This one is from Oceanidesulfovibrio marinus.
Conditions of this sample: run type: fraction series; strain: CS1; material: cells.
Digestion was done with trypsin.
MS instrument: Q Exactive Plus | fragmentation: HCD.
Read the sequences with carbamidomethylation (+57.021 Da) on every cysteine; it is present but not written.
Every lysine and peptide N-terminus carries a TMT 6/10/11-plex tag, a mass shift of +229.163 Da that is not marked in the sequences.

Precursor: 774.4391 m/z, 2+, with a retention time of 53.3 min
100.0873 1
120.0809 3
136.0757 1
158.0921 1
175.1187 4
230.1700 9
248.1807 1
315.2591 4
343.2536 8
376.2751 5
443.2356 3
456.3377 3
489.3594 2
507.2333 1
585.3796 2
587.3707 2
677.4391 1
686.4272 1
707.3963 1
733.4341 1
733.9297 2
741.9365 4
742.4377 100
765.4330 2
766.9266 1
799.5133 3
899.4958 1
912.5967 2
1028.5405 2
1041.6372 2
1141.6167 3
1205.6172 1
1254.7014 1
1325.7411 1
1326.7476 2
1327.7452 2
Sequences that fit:
  IIETLLEQGM(ox)R (0.99)
Mods: oxidation on M10
Elemental formula: C64[13C]4H119N16[15N]O21S
Monoisotopic mass: 1546.8592 Da
Precursor mass error: +2.9 ppm
Bonds covered: 8 of 10
Protein: UDP-glucose 6-dehydrogenase (DQK91_06730, A0A6P1ZMD2)
Species: Oceanidesulfovibrio marinus
Residues the ladder does not order: Q8-M10
Fragment assignments: y1-NH3 (158.09); y1 (175.12); whole tag (230.17); a1 (315.26); b1 (343.25); y4-CH4SO (443.24); b2 (456.34); y4 (507.23); b3 (585.38); b4 (686.43); precursor-CH4SO++ (742.44); precursor-H2O++ (765.43); b5 (799.51); y8-CH4SO (899.50); b6 (912.60); y9-CH4SO (1028.54); b7 (1041.64); y10-CH4SO (1141.62); y10 (1205.62)